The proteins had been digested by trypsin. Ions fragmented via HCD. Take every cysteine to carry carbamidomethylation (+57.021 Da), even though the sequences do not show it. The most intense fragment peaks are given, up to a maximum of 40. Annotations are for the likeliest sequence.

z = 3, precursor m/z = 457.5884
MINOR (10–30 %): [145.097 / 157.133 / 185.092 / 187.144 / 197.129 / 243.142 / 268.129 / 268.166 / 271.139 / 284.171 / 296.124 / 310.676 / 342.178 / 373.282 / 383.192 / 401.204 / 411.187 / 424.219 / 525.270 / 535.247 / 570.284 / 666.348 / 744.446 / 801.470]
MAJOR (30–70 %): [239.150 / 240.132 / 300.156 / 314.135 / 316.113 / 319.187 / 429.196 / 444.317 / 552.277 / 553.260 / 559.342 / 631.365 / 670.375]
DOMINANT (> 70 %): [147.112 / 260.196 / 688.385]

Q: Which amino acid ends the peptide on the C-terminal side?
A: The residue is lysine (K).

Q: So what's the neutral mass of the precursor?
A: 1369.743 Da, obtained as 3 × (m/z − 1.00728).

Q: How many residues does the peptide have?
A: A total of 12 residues.

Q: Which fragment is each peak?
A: y1+ (147.112) | y2+ (260.196) | y3+ (373.282) | y3++ (187.144) | y4+ (444.317) | y5+ (559.342) | y6+ (688.385) | y7+ (801.470) | b5+ (570.284) | y6-H2O+ (670.375) | b2-H2O+ (239.150) | b2-NH3+ (240.132) | b4-NH3+ (424.219) | b5-H2O+ (552.277) | b5-NH3+ (553.260) | b6-NH3+ (666.348) | int(PS) (185.092) | int(PSE-H2O) (296.124) | int(DAI) (300.156) | int(PSE) (314.135) | int(EDA) (316.113) | int(IEDA) (429.196)

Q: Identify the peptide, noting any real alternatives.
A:
1) QKPSEIEDAIIK (0.99)